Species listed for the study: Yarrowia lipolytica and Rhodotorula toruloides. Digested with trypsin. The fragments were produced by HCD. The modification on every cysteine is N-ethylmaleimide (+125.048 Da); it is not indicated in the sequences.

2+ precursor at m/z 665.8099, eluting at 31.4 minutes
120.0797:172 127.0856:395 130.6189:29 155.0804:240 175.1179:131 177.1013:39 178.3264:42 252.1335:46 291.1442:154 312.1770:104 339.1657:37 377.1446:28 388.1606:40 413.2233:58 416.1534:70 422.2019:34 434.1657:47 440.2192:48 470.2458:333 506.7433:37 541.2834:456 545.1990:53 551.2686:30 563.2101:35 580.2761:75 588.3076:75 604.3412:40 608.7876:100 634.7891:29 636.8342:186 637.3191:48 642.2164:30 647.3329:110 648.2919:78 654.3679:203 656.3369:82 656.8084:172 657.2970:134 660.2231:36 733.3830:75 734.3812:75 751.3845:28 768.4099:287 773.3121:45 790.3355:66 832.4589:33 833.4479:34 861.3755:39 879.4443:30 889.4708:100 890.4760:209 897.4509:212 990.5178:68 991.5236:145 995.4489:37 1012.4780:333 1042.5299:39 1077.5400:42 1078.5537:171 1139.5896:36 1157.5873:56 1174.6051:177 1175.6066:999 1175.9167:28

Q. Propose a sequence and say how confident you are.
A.
- GGGFDENLAGTHR - confident

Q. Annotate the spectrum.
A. 120.0797 is F immonium; 175.1179 is y1; 312.1770 is y2; 377.1446 is internal GGFD; 413.2233 is y3; 416.1534 is b5-18; 434.1657 is b5; 440.2192 is y8-18(2+); 470.2458 is y4; 506.7433 is y9(2+); 541.2834 is y5; 545.1990 is b6-18; 563.2101 is b6; 580.2761 is y10(2+); 608.7876 is y11(2+); 654.3679 is y6; 656.8084 is p-18(2+); 657.2970 is p-17(2+); 660.2231 is b7-17; 751.3845 is y7-17; 768.4099 is y7; 773.3121 is b8-17; 790.3355 is b8; 861.3755 is b9; 879.4443 is y8-18; 897.4509 is y8; 995.4489 is y9-17; 1012.4780 is y9